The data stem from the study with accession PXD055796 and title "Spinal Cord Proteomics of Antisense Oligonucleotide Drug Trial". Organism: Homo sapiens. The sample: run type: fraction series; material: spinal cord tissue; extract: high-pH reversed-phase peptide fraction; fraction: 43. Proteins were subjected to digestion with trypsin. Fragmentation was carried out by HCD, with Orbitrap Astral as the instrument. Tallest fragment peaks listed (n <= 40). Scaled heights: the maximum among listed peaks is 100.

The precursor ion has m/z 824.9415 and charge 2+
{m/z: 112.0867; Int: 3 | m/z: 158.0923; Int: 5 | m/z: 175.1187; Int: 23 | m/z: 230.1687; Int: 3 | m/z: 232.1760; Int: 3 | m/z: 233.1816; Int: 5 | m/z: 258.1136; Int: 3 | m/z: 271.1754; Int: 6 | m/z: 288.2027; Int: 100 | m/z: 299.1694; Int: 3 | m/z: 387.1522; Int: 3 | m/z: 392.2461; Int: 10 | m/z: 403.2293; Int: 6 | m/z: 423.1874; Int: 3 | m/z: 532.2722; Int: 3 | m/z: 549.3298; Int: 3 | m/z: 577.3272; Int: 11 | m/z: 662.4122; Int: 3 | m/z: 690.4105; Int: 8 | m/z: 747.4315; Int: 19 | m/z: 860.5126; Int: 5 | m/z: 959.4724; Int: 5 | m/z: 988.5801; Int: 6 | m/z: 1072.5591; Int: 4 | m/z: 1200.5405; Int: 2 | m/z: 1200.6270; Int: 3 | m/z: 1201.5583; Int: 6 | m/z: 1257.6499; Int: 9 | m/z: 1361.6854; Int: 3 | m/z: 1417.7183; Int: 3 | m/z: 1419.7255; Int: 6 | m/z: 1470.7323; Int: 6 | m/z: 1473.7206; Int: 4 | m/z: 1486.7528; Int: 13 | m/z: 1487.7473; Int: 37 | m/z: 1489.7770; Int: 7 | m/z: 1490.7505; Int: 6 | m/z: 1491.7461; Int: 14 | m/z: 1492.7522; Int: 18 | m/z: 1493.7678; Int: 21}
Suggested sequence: [TMTpro]-SGQLGIQEEDLR [very strong]
Modified residues: a TMTpro tag on the N-terminus | Share of listed intensity explained: 60% | Cleavages seen: 11 of 11 | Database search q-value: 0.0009 | Protein: Secretogranin-2 (SCG2, P13521) | Observed mass: 1647.868 Da | Residues whose order the peaks leave open: none
Assigned peaks: 112.0867 (imm. R-NH3), 158.0923 (y1-NH3), 175.1187 (y1), 271.1754 (y2-NH3), 288.2027 (y2), 299.1694 (internal GQL), 387.1522 (internal QEE), 392.2461 (b1), 403.2293 (y3), 532.2722 (y4), 549.3298 (a3), 577.3272 (b3), 662.4122 (a4), 690.4105 (b4), 747.4315 (b5), 860.5126 (b6), 959.4724 (y8), 988.5801 (b7), 1072.5591 (y9), 1200.6270 (y10), 1257.6499 (y11), 1361.6854 (b10)